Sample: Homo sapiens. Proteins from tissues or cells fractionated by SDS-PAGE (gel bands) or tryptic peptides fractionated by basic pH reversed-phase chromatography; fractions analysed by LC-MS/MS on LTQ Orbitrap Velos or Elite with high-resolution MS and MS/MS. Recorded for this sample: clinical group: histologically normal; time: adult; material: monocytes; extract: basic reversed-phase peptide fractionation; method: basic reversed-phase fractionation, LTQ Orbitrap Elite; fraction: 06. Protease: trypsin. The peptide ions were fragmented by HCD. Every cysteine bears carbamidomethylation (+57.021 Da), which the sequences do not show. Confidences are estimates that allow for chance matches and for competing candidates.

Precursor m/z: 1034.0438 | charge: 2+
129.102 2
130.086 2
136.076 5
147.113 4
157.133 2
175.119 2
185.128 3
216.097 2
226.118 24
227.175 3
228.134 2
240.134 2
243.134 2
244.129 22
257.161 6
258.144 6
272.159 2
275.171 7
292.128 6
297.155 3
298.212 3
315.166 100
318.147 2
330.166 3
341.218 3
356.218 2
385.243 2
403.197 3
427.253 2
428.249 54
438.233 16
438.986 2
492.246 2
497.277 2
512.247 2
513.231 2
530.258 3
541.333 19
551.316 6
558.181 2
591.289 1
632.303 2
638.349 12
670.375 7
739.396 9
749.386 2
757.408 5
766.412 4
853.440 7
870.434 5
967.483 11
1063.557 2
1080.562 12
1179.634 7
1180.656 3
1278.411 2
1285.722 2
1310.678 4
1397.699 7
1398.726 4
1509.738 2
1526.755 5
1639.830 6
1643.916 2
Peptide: (carb)-SLAILESMVLNSQSLYQK
Confidence: 99%
Modifications: carbamylation on the N-terminus
Calculated mass: 2066.0718 Da
Mass error: +0.6 ppm
Bond coverage: 16 of 17
From protein: Engulfment and cell motility protein 2 (ELMO2, Q96JJ3)
Protein positions: 193-210
Organism: Homo sapiens
Precursor neutral mass: 2066.073 Da
Residues the ladder does not order: S1-L2
Assigned peaks: 129.102 = y1-H2O+ | 130.086 = y1-NH3+ | 136.076 = Imm-Y | 147.113 = y1+ | 157.133 = internal LA-CO | 185.128 = internal LA | 216.097 = internal SQ | 226.118 = b2-H2O+ | 227.175 = internal IL | 228.134 = internal LN | 243.134 = internal LE | 244.129 = b2+ | 257.161 = y2-H2O+ | 258.144 = y2-NH3+ | 275.171 = y2+ | 292.128 = internal YQ | 297.155 = b3-H2O+ | 298.212 = internal LAI | 315.166 = b3+ | 318.147 = internal SMV | 330.166 = internal LES | 356.218 = internal ILE | 427.253 = internal AILE | 428.249 = b4+ | 438.233 = y3+ | 492.246 = internal QSLY | 541.333 = b5+ | 551.316 = y4+ | 638.349 = y5+ | 670.375 = b6+ | 739.396 = b7-H2O+ | 749.386 = y6-NH3+ | 757.408 = b7+ | 766.412 = y6+ | 853.440 = y7+ | 870.434 = b8-H2O+ | 967.483 = y8+ | 1080.562 = y9+ | 1179.634 = y10+ | 1310.678 = y11+ | 1397.699 = y12+ | 1526.755 = y13+ | 1639.830 = y14+